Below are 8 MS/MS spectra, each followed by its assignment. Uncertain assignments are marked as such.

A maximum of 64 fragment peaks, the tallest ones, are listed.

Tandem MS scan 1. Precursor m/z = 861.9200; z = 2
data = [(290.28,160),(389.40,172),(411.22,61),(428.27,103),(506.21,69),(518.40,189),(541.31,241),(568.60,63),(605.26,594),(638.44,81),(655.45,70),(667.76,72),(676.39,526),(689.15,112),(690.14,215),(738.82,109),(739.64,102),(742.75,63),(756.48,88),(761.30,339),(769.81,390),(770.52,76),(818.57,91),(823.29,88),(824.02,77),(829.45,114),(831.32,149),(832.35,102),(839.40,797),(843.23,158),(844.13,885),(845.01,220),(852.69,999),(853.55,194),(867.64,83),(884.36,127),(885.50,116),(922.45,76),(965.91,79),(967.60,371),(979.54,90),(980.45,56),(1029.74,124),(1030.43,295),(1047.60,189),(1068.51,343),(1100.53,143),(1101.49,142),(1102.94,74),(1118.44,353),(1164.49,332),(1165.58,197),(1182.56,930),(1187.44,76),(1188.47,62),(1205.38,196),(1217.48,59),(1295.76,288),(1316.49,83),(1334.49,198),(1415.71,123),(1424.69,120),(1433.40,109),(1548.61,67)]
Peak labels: no ion series assigned
Ranking: none found

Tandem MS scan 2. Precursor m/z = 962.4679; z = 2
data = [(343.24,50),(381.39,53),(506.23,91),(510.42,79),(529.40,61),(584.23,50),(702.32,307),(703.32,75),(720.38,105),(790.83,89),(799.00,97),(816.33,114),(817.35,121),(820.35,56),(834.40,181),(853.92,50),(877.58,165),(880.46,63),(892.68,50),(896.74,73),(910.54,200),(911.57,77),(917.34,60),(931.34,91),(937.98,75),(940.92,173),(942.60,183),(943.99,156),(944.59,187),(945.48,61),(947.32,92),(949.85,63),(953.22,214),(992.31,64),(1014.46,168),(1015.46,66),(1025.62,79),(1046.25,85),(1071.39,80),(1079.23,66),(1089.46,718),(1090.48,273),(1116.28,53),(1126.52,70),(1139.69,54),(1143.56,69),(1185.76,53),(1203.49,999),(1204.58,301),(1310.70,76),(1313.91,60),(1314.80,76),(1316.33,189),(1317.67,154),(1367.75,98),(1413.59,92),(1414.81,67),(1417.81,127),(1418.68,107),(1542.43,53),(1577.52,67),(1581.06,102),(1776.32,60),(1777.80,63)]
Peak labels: no ion series assigned
Ranking: unassigned

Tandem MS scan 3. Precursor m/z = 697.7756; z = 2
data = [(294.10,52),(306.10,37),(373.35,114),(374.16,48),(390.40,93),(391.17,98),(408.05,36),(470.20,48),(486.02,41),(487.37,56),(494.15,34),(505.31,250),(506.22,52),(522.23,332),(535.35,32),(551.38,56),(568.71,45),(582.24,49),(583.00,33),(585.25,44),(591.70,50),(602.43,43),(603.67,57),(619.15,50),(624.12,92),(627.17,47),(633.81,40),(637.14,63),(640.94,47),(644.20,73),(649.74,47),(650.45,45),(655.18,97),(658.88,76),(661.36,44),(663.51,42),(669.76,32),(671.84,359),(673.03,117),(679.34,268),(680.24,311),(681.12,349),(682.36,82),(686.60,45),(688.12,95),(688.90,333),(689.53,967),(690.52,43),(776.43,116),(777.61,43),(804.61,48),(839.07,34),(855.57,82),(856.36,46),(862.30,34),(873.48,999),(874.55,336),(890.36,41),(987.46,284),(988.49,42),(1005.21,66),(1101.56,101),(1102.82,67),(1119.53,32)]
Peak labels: no ion series assigned
Ranking: unidentified

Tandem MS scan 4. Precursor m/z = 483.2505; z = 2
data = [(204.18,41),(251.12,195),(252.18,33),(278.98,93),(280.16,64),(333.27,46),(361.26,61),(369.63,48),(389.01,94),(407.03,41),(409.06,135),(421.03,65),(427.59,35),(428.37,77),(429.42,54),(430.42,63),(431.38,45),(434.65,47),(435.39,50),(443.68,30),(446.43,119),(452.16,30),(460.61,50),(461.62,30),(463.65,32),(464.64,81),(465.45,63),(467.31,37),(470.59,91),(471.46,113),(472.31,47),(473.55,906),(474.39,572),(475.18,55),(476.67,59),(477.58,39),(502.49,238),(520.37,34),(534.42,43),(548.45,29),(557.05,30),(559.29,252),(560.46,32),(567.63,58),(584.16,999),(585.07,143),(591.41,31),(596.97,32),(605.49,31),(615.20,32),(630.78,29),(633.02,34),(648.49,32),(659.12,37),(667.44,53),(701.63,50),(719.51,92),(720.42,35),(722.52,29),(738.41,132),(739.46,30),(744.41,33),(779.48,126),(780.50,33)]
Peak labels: no ion series assigned
Ranking: no peptide assigned

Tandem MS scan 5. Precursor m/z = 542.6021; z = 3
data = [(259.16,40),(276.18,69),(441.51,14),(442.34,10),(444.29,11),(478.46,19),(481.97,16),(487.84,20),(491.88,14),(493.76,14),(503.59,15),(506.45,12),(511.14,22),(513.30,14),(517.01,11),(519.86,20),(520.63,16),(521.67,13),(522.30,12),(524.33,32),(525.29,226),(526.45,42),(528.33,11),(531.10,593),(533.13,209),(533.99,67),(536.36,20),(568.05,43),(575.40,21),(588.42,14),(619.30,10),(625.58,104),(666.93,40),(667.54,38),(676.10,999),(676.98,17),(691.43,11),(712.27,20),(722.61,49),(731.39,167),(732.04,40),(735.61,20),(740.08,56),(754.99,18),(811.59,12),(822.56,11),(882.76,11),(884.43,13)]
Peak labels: [(568.05, "y10(2+)"), (625.58, "y11(2+)"), (676.10, "y12(2+)"), (740.08, "y13(2+)"), (276.18, "b2"), (519.86, "b9(2+)"), (666.93, "y12-H2O(2+)")]
Ranking: {"FQTDEAAFQAQNKK": 0.90}
Mods: none
Formula: C71H108N20O24
Residues the ladder does not order: E5-Q9, A10-K14

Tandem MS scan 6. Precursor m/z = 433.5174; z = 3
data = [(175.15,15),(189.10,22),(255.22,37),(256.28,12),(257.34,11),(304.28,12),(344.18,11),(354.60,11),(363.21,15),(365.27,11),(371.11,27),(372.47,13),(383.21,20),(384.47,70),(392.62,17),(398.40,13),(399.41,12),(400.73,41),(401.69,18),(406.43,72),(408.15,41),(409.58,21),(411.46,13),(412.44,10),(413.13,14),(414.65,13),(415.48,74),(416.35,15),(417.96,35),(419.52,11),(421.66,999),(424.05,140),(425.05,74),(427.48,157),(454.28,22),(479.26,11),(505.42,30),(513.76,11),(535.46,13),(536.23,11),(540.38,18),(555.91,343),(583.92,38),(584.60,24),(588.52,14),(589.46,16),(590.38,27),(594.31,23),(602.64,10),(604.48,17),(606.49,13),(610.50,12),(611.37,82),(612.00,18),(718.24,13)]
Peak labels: [(408.15, "y3"), (505.42, "y8(2+)"), (555.91, "y9(2+)"), (189.10, "b2"), (427.48, "prec-H2O(3+)")]
Ranking: {"STTMHMMANM(+15.99)K": 0.50, "STTMHM(+15.99)MANMK": 0.20, "STTMHMM(+15.99)ANMK": 0.10, "STTM(+15.99)HMMANMK": 0.10}

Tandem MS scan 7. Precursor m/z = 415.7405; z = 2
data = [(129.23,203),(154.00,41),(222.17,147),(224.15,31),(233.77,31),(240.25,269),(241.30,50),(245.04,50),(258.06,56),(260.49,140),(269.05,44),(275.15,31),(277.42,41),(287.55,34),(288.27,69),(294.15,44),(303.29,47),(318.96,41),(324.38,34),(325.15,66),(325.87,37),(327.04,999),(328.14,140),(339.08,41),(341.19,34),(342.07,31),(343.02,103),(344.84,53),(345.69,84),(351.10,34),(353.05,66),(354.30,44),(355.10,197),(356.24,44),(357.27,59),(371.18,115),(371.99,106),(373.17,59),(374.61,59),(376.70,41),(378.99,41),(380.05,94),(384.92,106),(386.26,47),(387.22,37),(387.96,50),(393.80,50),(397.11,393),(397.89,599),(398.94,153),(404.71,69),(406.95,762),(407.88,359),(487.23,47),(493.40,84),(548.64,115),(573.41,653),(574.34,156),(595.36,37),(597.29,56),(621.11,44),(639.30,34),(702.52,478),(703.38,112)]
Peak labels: no ion series assigned
Ranking: unassigned

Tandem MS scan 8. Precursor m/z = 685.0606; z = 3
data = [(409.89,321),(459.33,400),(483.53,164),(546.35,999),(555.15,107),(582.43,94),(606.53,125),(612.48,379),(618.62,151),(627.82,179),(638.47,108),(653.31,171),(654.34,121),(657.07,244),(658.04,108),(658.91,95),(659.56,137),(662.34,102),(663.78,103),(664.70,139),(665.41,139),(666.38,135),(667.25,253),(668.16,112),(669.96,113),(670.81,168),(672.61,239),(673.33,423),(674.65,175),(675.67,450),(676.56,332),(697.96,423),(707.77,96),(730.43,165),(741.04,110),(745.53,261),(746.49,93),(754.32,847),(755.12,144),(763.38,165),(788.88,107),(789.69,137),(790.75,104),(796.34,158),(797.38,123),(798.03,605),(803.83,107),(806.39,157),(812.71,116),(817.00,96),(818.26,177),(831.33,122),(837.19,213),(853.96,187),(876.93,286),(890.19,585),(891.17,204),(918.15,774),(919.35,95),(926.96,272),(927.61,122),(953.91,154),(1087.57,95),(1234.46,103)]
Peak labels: [(459.33, "y4"), (546.35, "y5"), (659.56, "y6"), (730.43, "y7"), (806.39, "y16(2+)"), (926.96, "y18(2+)"), (697.96, "b14(2+)"), (754.32, "b15(2+)"), (798.03, "b16(2+)"), (665.41, "b6-H2O")]
Ranking: {"TVQIIQIGGTALQALSPNTK": 0.90}
Mods: none
Formula: C90H157N25O29
Residues the ladder does not order: T1-V2, Q3-I4, I5-Q13, P17-K20

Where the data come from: Organisms in this study: Bathymodiolus thermophilus and Bathymodiolus azoricus. enzyme=trypsin. The fragment scans are low resolution (about ±0.5 m/z).